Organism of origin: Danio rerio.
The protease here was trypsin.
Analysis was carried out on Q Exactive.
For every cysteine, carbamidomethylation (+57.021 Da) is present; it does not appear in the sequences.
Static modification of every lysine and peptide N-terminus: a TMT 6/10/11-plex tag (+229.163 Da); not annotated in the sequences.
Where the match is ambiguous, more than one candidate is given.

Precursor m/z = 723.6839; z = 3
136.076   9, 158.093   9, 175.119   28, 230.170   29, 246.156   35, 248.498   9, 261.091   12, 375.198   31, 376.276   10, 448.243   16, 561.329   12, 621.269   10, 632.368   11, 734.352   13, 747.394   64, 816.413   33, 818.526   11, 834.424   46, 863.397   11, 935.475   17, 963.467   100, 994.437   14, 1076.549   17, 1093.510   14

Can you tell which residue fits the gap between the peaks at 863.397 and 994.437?
Peak-to-peak difference 131.040; matches methionine (M), residue mass 131.040.

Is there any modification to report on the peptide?
No, nothing to report.

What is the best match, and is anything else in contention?
#1 MSLADSELVMEIMDEAR	near certain

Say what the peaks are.
y1 175.119
y2 246.156
y3 375.198
y5 621.269
y6 734.352
y7 863.397
y8 994.437
y9 1093.510
b2 448.243
b3 561.329
b4 632.368
b5 747.394
b6 834.424
b7 963.467
b8 1076.549
y1-NH3 158.093
b6-H2O 816.413
a7 935.475
int ME 261.091
whole tag 230.170

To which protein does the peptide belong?
Trans-1,2-dihydrobenzene-1,2-diol dehydrogenase (dhdh.1, Q7T379), residues 306 to 322.

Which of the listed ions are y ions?
y1, y2, y3, y5, y6, y7, y8 and y9.